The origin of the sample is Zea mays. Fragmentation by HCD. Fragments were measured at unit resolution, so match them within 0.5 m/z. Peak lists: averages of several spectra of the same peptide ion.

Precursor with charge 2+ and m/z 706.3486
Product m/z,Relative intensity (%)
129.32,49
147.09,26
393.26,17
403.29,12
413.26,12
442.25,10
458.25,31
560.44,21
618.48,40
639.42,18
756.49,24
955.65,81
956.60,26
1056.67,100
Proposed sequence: M[Oxidation]AHTTVHVWTGR - strong, 90%
Cleavages seen: 3 of 11 | Order taken from the database: M1-H3, T5-H7, V8-R12
Peak assignments: y5 618.48 | y8 955.65 | y9 1056.67 | b6-18 639.42 | y8 iso1 956.60